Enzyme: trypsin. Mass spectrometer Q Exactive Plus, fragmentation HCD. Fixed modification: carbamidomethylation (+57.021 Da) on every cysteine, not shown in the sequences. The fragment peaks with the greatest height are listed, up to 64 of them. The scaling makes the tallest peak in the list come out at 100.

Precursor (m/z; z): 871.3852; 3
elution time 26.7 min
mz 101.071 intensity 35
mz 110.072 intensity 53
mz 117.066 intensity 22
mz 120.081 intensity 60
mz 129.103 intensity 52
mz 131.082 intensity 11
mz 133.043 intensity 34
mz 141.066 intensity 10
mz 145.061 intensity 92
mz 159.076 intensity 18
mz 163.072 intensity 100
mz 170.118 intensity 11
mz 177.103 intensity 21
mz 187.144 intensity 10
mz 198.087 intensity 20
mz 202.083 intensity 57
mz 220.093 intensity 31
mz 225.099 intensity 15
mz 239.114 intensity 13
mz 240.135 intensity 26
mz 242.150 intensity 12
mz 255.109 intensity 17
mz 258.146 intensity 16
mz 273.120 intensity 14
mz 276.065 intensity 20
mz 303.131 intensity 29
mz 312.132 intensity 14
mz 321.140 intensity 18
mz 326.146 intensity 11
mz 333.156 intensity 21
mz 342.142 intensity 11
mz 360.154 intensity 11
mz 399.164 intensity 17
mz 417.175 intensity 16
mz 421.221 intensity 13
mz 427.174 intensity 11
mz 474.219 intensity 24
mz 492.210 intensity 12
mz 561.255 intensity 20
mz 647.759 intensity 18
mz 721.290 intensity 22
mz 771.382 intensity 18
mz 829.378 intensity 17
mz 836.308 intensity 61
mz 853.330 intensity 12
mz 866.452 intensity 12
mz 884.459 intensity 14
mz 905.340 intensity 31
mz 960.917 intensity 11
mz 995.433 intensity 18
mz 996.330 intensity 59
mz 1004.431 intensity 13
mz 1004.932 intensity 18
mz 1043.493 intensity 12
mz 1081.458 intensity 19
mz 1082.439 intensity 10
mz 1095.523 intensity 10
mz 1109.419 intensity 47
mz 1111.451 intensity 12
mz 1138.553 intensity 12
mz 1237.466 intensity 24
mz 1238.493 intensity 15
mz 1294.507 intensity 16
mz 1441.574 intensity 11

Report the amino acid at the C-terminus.
G, glycine.

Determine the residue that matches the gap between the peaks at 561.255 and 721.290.
They sit 160.035 apart, and that matches cysteine (C) with carbamidomethylation (residue mass 160.031).

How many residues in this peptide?
25 residues in total.

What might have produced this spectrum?
KESESCDCLQGFQLTHSLGGGTGSG
Posterior probability: 99%

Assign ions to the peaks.
101.071: immonium Q | 110.072: immonium H | 120.081: immonium F | 131.082: internal GT-CO | 133.043: immonium C(cam) | 141.066: internal GT-H2O | 145.061: y2-H2O | 159.076: internal GT | 163.072: y2 | 202.083: y3-H2O | 220.093: y3 | 225.099: internal HS | 239.114: internal TH | 240.135: b2-H2O | 242.150: internal LQ | 258.146: b2 | 273.120: internal GGGT | 276.065: internal CD | 303.131: y4-H2O | 321.140: y4 | 326.146: internal THS | 333.156: internal QGF | 360.154: y5-H2O | 417.175: y6-H2O | 474.219: b4 | 492.210: y7 | 561.255: b5 | 647.759: b11^2+ | 721.290: b6 | 829.378: y10 | 836.308: b7 | 960.917: b16^2+ | 995.433: b17-H2O^2+ | 996.330: b8 | 1004.431: b17^2+ | 1004.932: b17^2+ isotope | 1043.493: y12 | 1109.419: b9 | 1237.466: b10 | 1294.507: b11 | 1441.574: b12